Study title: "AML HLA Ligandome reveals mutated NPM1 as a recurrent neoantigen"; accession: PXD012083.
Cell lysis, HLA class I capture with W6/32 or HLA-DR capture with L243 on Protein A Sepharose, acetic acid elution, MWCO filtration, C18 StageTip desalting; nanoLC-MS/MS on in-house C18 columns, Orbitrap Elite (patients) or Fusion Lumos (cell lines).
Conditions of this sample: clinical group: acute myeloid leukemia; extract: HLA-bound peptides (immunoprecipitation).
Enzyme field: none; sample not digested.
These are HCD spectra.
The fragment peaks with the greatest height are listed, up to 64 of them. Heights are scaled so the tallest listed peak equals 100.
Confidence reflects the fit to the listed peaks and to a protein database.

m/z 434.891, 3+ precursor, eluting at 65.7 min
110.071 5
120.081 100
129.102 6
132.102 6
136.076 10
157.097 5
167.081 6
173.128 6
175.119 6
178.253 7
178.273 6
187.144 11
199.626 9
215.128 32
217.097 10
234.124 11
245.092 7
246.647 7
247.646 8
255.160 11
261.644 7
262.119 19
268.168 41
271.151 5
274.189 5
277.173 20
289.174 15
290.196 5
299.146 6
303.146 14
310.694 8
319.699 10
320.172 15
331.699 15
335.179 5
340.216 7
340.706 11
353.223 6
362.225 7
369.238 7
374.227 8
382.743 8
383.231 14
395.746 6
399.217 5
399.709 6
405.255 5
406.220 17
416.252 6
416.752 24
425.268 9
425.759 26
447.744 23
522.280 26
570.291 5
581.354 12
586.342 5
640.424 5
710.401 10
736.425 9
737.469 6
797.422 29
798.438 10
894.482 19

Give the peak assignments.
175.119 -> y1 +R; 274.189 -> y2 +V; 581.354 -> y5 +GHL; 710.401 -> y6 +E; 797.422 -> y7 +S; 399.217 -> y7^2+; 894.482 -> y8 +P; 447.744 -> y8^2+; 262.119 -> b2 +FN; 245.092 -> b2-NH3; 234.124 -> a2; 110.071 -> H immonium; 120.081 -> F immonium

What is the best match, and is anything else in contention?
FNFPSEGHLVR - secure

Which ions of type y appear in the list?
y1, y2, y5, y6, y7 and y8.

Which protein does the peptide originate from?
Dynein axonemal assembly factor 9 (DNAAF9, Q5TEA3), residues 305 to 315.

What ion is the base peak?
Identity of m/z 120.081: F immonium - the immonium ion of phenylalanine.

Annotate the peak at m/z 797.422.
At m/z 797.422 the ion is y7, which denotes the last 7 residues (SEGHLVR), charge 1+.